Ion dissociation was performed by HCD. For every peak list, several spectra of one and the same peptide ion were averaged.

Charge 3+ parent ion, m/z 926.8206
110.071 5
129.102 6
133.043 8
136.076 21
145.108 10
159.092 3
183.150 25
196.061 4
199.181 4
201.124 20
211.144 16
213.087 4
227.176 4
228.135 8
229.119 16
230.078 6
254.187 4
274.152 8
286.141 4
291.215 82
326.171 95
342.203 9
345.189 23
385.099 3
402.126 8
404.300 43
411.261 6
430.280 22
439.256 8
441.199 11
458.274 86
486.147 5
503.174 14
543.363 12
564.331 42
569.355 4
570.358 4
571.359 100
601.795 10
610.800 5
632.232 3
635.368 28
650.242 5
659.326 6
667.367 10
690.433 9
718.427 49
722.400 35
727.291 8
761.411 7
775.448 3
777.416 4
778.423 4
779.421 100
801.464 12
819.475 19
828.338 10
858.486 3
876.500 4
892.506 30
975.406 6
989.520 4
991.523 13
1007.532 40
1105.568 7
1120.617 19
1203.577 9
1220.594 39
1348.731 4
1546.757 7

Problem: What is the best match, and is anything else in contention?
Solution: {"(itraq4)-EALLFTGDNDPLDILDIGSAC(cam)LK(itraq4)": "99%"}

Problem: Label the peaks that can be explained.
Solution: 571.359: b4; 779.421: y6; 326.171: internal-DPL; 458.274: b3; 291.215: y1; 718.427: b5; 404.300: y2; 564.331: y3; 1007.532: y8; 1220.594: b10; 722.400: y5; 892.506: y7; 635.368: y4; 183.150: internal-PL-CO; 345.189: b2; 430.280: a3; 201.124: internal-LD-CO; 1120.617: y9; 819.475: b6; 229.119: internal-LD; 211.144: internal-PL; 991.523: b8; 801.464: b6-H2O; 543.363: a4; 441.199: internal-DPLD; 145.108: cleaved tag; 667.367: internal-PLDILD; 342.203: internal-LDI; 1203.577: b10-NH3; 690.433: a5; 439.256: internal-PLDI; 274.152: b1; 133.043: immonium C(cam); 402.126: internal-GDND; 1105.568: b9; 761.411: y6-H2O; 230.078: internal-DN; 199.181: internal-LL-CO; 286.141: internal-DIG; 227.176: internal-LL; 989.520: y8-H2O; 213.087: internal-DP; 1348.731: y11; 876.500: b7; 858.486: b7-H2O

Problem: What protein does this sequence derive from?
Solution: Probable inorganic pyrophosphatase (MAL3P6.3, O77392), residues 191 to 213.

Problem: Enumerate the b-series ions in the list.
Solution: b1, b2, b3, b4, b5, b6, b7, b8, b9 and b10.

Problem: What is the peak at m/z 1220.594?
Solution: The m/z 1220.594 peak is b10, meaning the first 10 residues (EALLFTGDND), charge 1+.